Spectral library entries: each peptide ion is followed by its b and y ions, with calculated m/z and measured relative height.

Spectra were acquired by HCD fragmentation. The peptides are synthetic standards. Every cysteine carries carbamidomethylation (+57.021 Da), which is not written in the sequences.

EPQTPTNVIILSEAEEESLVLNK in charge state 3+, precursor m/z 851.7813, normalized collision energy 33
- pic 374.240 intensité 999 y3
- pic 980.505 intensité 834 b9
- pic 261.156 intensité 830 y2
- pic 867.421 intensité 674 b8
- pic 147.113 intensité 525 y1
- pic 1131.589 intensité 510 y10
- pic 673.424 intensité 463 y6
- pic 1093.589 intensité 450 b10
- pic 768.352 intensité 411 b7
- pic 473.308 intensité 411 y4
- pic 1347.664 intensité 402 y12
- pic 1060.552 intensité 353 y9
- pic 802.467 intensité 314 y7
- pic 931.509 intensité 299 y8
- pic 1260.632 intensité 211 y11
- pic 1460.748 intensité 200 y13
- pic 1206.673 intensité 157 b11
- pic 654.309 intensité 133 b6
- pic 227.103 intensité 127 b2

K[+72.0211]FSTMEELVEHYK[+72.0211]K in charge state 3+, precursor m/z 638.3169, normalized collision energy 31
- pic 783.379 intensité 999 y12 2+
- pic 875.462 intensité 739 y6
- pic 776.394 intensité 669 y5
- pic 647.351 intensité 582 y4
- pic 147.113 intensité 574 y1
- pic 348.192 intensité 545 b2
- pic 510.292 intensité 485 y3
- pic 347.229 intensité 470 y2
- pic 988.546 intensité 381 y7
- pic 435.224 intensité 307 b3
- pic 1246.631 intensité 292 y9
- pic 689.340 intensité 285 y10 2+
- pic 1117.589 intensité 274 y8
- pic 856.914 intensité 267 y13 2+
- pic 324.179 intensité 222 y4 2+
- pic 536.271 intensité 171 b4
- pic 925.397 intensité 170 b7
- pic 623.819 intensité 156 y9 2+
- pic 438.235 intensité 153 y6 2+
- pic 739.863 intensité 126 y11 2+
- pic 494.777 intensité 120 y7 2+
- pic 667.312 intensité 109 b5
- pic 1377.672 intensité 97 y10
- pic 796.355 intensité 94 b6
- pic 388.701 intensité 73 y5 2+
- pic 1038.481 intensité 60 b8
- pic 702.329 intensité 52 b11 2+
- pic 569.278 intensité 43 b9 2+
- pic 398.681 intensité 18 b6 2+
- pic 1266.592 intensité 15 b10
- pic 1565.752 intensité 7 y12
- pic 1403.651 intensité 6 b11

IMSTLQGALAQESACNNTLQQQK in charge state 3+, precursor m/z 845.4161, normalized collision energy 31
- pic 147.113 intensité 999 y1
- pic 531.289 intensité 765 y4
- pic 245.132 intensité 655 b2
- pic 802.413 intensité 541 b8
- pic 973.506 intensité 505 y8
- pic 1133.537 intensité 476 y9
- pic 1291.606 intensité 423 y11
- pic 546.296 intensité 383 b5
- pic 403.230 intensité 368 y3
- pic 745.420 intensité 323 y6
- pic 674.354 intensité 275 b6
- pic 859.463 intensité 271 y7
- pic 275.171 intensité 240 y2
- pic 433.212 intensité 217 b4
- pic 915.497 intensité 214 b9
- pic 567.272 intensité 208 y9 2+
- pic 430.235 intensité 186 y7 2+
- pic 332.164 intensité 136 b3
- pic 1204.574 intensité 131 y10
- pic 1420.649 intensité 130 y12
- pic 644.373 intensité 122 y5
- pic 810.376 intensité 111 y14 2+
- pic 1051.518 intensité 73 y19 2+
- pic 986.534 intensité 60 b10
- pic 731.376 intensité 57 b7
- pic 1330.667 intensité 42 b13
- pic 1619.744 intensité 41 y14
- pic 1145.558 intensité 35 y21 2+
- pic 266.148 intensité 24 y4 2+
- pic 1243.635 intensité 22 b12
- pic 1548.707 intensité 19 y13

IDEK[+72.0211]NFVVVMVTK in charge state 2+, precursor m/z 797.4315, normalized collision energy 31
- pic 248.160 intensité 999 y2
- pic 1036.586 intensité 959 y9
- pic 478.269 intensité 880 y4
- pic 676.406 intensité 760 y6
- pic 775.475 intensité 642 y7
- pic 229.118 intensité 585 b2
- pic 347.229 intensité 556 y3
- pic 147.113 intensité 522 y1
- pic 922.543 intensité 482 y8
- pic 577.338 intensité 383 y5
- pic 558.277 intensité 326 b4
- pic 1480.772 intensité 235 y12
- pic 358.161 intensité 150 b3
- pic 1116.594 intensité 108 b9
- pic 918.457 intensité 100 b7
- pic 819.388 intensité 91 b6
- pic 1017.525 intensité 90 b8
- pic 1236.702 intensité 72 y10
- pic 410.198 intensité 23 b6 2+
- pic 624.321 intensité 16 b10 2+

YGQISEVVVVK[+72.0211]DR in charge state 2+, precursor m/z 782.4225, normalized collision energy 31
- pic 349.151 intensité 999 b3
- pic 1102.610 intensité 930 y9
- pic 787.467 intensité 547 y6
- pic 886.536 intensité 408 y7
- pic 688.399 intensité 358 y5
- pic 1015.578 intensité 320 y8
- pic 1215.694 intensité 298 y10
- pic 589.330 intensité 283 y4
- pic 175.119 intensité 236 y1
- pic 490.262 intensité 217 y3
- pic 221.092 intensité 165 b2
- pic 462.235 intensité 91 b4
- pic 290.146 intensité 75 y2
- pic 777.378 intensité 46 b7
- pic 549.267 intensité 42 b5
- pic 876.446 intensité 34 b8
- pic 678.309 intensité 26 b6
- pic 1400.774 intensité 24 y12
- pic 975.515 intensité 20 b9
- pic 672.380 intensité 9 y11 2+
- pic 1074.583 intensité 6 b10
- pic 1343.753 intensité 4 y11
- pic 695.367 intensité 1 b12 2+

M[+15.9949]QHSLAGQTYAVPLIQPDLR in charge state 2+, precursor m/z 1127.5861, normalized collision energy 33
- pic 951.562 intensité 999 y8
- pic 288.203 intensité 735 y2
- pic 1570.859 intensité 438 y14
- pic 1641.896 intensité 245 y15
- pic 500.283 intensité 236 y4
- pic 628.341 intensité 233 y5
- pic 413.160 intensité 222 b3
- pic 1284.731 intensité 213 y11
- pic 1385.779 intensité 196 y12
- pic 500.192 intensité 188 b4
- pic 1303.610 intensité 166 b12
- pic 175.119 intensité 166 y1
- pic 1842.012 intensité 160 y17
- pic 1121.668 intensité 154 y10
- pic 684.313 intensité 143 b6
- pic 613.276 intensité 136 b5
- pic 1204.542 intensité 125 b11
- pic 1050.631 intensité 123 y9
- pic 1754.980 intensité 112 y16
- pic 869.393 intensité 95 b8
- pic 990.039 intensité 74 y18 2+
- pic 741.425 intensité 56 y6
- pic 1133.504 intensité 53 b10
- pic 276.101 intensité 50 b2
- pic 1513.837 intensité 46 y13
- pic 741.335 intensité 43 b7
- pic 854.509 intensité 37 y7